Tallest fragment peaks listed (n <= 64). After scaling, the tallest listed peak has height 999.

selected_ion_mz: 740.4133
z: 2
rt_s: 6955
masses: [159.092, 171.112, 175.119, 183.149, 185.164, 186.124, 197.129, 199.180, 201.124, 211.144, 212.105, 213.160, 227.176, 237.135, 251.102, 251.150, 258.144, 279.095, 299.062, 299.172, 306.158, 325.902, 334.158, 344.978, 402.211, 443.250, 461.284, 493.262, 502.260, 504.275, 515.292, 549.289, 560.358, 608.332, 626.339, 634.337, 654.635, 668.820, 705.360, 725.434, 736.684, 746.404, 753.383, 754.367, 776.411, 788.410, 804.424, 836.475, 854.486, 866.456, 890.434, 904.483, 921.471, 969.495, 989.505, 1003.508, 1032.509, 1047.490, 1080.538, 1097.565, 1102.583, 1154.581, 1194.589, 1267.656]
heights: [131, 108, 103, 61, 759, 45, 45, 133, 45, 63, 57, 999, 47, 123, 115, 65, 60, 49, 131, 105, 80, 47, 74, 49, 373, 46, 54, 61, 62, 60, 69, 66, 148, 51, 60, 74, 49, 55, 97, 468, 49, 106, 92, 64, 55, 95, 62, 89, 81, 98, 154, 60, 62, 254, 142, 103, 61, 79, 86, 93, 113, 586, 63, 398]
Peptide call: VLLGQDEPLIHVF - 99%
Modifications: none; Formula: C70H110N16O19; Theoretical neutral mass: 1478.8133 Da; Share of listed intensity explained: 65%; Backbone bonds with an ion: 9 of 12; Specificity: one end was not made by the enzyme; Residues whose order the peaks leave open: V1-L2, P8-L9, V12-F13
Ions assigned: 171.11: int(LG) | 183.15: int(PL-CO) | 185.16: a2 | 199.18: int(LL-CO) | 211.14: int(PL) | 213.16: b2 | 227.18: int(LL) | 237.14: int(HV) | 251.15: int(IH) | 299.17: int(LGQ) | 402.21: y3 | 461.28: int(PLIH) | 515.29: y4 | 549.29: y9²⁺ | 560.36: int(PLIHV) | 608.33: b11²⁺ | 626.34: b6 | 634.34: y11²⁺ | 725.43: y6 | 836.48: y7-H2O | 854.49: y7 | 969.50: y8 | 1080.54: y9-NH3 | 1097.57: y9 | 1154.58: y10 | 1267.66: y11

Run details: Material from Cricetulus griseus was analysed. Experimental condition: strain: CHO-K1 (monoclonal antibody producing); material: cells; medium: SFM-II; treatment: temperature shift to 31 °C. Protease used: trypsin. Data were collected with HCD fragmentation on Orbitrap Eclipse.